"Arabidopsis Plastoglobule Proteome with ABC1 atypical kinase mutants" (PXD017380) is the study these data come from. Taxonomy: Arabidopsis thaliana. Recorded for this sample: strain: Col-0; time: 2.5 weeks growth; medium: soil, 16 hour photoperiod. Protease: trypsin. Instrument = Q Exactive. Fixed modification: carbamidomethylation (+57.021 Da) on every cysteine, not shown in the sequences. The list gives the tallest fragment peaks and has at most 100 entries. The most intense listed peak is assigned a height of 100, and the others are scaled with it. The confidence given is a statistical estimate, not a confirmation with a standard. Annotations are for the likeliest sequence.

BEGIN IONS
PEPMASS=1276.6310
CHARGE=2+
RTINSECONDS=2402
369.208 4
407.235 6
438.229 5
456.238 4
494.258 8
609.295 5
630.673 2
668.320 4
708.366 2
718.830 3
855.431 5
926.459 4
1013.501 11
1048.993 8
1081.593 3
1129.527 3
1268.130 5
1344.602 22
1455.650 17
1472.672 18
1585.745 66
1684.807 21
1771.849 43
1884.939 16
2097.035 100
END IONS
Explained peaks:
m/z 407.235: y(3)+
m/z 494.258: y(4)+
m/z 609.295: y(5)+
m/z 708.366: y(6)+
m/z 855.431: y(7)+
m/z 926.459: y(8)+
m/z 1013.501: y(9)+
m/z 1344.602: y(12)+
m/z 1472.672: y(13)+
m/z 1585.745: y(14)+
m/z 1684.807: y(15)+
m/z 1771.849: y(16)+
m/z 1884.939: y(17)+
m/z 2097.035: y(19)+
m/z 1048.993: y(19)++
m/z 369.208: b(4)+
m/z 456.238: b(5)+
m/z 668.320: b(7)+
m/z 1455.650: y(13)-NH3+
m/z 438.229: b(5)-H2O+
m/z 1268.130: p-NH3++
Possible identities: {"PIASSPDLSVLQSEDSAFVDSPYK": "confident"}
Mods: none | Mass error: +5.7 ppm | Cleavages seen: 15 of 23 | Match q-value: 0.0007 | Neutral mass: 2551.247 Da